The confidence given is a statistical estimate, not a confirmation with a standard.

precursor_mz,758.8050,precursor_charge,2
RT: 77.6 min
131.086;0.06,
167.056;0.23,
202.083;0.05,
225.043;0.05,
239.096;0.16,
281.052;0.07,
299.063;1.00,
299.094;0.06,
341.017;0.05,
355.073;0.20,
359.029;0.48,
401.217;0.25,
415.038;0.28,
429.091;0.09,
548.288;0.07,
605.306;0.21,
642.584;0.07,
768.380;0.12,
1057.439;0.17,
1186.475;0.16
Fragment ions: 401.217 (y3 +PER) | 548.288 (y4 +F) | 605.306 (y5 +G) | 768.380 (y6 +Y) | 1057.439 (y8 +C(cam)E) | 1186.475 (y9 +E) | 202.083 (b2 +NS)
Assignment: NSEEC(cam)EYGFPER (confidence 0.99)
Formula: C63H89N17O25S
Calculated mass: 1515.5936 Da
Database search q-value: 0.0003
From protein: Activated protein kinase C receptor homolog (Tc00.1047053511211.120, Q4DTN2)
Organism: Trypanosoma cruzi
Neutral mass: 1515.595 Da
Order not shown by the fragments: N1-S2, C5-E6, P10-R12

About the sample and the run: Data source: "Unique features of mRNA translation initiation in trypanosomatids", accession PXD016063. Species in the dataset: Leishmania tarentolae and Trypanosoma cruzi strain CL Brener. Proteins were proteolysed with trypsin. Acquisition instrument: Q Exactive.